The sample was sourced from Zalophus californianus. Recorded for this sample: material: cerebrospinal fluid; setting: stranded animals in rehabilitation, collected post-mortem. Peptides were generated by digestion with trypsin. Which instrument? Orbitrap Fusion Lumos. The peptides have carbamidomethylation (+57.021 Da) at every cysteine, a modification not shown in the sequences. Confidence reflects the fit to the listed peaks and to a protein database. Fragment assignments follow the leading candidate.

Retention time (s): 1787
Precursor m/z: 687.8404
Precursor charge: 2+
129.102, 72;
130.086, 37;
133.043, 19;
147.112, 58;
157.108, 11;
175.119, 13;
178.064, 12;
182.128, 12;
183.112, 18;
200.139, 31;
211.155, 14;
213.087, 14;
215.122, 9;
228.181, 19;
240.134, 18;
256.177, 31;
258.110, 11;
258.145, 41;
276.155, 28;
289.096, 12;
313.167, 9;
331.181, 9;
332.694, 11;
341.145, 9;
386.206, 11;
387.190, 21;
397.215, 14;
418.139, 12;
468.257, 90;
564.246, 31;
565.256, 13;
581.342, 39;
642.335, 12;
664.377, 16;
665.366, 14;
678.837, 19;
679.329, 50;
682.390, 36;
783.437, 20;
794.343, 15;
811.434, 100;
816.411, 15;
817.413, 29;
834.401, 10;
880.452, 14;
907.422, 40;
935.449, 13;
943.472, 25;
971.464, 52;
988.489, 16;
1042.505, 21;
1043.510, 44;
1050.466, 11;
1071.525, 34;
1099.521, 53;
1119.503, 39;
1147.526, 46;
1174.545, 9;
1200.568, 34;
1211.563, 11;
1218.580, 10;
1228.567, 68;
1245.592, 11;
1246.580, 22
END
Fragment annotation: [(147.112, "y1"), (276.155, "y2"), (564.246, "y4"), (794.343, "y6"), (907.422, "y7"), (1119.503, "y9"), (1218.580, "y10"), (256.177, "b2"), (468.257, "b4"), (581.342, "b5"), (682.390, "b6"), (811.434, "b7"), (971.464, "b8"), (1099.521, "b9"), (1228.567, "b10"), (129.102, "y1-H2O"), (130.086, "y1-NH3"), (258.145, "y2-H2O"), (386.206, "y3-H2O"), (387.190, "y3-NH3"), (1200.568, "y10-H2O"), (664.377, "b6-H2O"), (665.366, "b6-NH3"), (332.694, "b6-H2O++"), (397.215, "b7-H2O++"), (228.181, "a2"), (783.437, "a7"), (943.472, "a8"), (1071.525, "a9"), (678.837, "prec-H2O++"), (679.329, "prec-NH3++"), (213.087, "int. PD"), (258.110, "int. QE"), (289.096, "int. CQ"), (418.139, "int. ECQ"), (133.043, "imm(C(cam))")]
Sequence: RVPDITECQEK
P(correct): 99%
Competing matches: none
PTMs: only the fixed ones | Molecular formula: C56H95N17O21S | Precursor error: +3.9 ppm | Backbone bonds with an ion: 9 of 10 | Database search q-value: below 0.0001 | Precursor neutral mass: 1373.666 Da | Order taken from the database: P3-D4